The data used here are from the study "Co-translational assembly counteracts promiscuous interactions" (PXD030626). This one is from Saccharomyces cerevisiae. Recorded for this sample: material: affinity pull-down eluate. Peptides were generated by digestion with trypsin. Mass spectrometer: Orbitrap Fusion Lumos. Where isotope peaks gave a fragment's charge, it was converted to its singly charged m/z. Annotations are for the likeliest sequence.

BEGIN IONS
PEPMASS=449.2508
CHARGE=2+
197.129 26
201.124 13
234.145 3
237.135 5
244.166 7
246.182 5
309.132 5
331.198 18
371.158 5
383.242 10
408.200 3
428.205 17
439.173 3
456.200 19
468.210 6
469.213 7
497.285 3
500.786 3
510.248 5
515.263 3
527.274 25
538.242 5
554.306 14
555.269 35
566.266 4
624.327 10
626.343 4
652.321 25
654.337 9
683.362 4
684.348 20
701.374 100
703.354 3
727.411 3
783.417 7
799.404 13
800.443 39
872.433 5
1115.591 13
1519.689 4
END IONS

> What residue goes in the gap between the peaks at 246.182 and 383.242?
The observed gap, 137.060, agrees with the residue mass of histidine (H), 137.059.

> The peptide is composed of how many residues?
It contains 8 residues.

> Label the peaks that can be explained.
246.182 y2, 383.242 y3, 497.285 y4, 554.306 y5, 701.374 y6, 800.443 y7, 197.129 b2, 515.263 b5, 652.321 b6, 684.348 y6-NH3, 783.417 y7-NH3, 624.327 a6, 237.135 internal HV, 309.132 internal GNH, 408.200 internal GNHV, 456.200 internal FGNH

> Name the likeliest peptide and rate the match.
PVFGNHVK
Assignment confidence: high

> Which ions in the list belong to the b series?
b2, b5 and b6.